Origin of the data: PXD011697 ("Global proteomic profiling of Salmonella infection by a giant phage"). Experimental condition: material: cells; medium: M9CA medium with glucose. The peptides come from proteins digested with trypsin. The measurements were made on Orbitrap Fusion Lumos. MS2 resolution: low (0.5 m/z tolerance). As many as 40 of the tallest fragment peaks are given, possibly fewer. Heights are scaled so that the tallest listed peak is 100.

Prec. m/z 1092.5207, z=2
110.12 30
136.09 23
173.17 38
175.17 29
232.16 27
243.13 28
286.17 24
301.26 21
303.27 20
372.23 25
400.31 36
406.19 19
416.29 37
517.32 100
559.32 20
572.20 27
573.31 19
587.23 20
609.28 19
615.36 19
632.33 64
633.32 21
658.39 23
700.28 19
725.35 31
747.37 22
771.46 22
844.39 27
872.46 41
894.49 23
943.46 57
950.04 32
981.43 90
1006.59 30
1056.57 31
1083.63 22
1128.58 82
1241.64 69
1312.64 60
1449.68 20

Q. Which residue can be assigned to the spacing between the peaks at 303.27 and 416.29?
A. Observed difference: 113.02. Matching residue: leucine or isoleucine (L/I). Residue mass: 113.08.

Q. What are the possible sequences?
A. TALGNDYHALFSFDDTLAGR
Match confidence: secure, 99%

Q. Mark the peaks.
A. 110.12 immonium H, 136.09 immonium Y, 173.17 b2, 175.17 y1, 232.16 y2, 286.17 b3, 303.27 y3, 416.29 y4, 517.32 y5, 572.20 b6, 615.36 y6-NH3, 632.33 y6, 633.32 y6 13C, 725.35 y13^2, 747.37 y7, 844.39 a8, 872.46 b8, 894.49 y8, 943.46 b9, 950.04 y17^2, 981.43 y9, 1006.59 y18^2, 1056.57 b10, 1083.63 precursor-H2O^2, 1128.58 y10, 1241.64 y11, 1312.64 y12, 1449.68 y13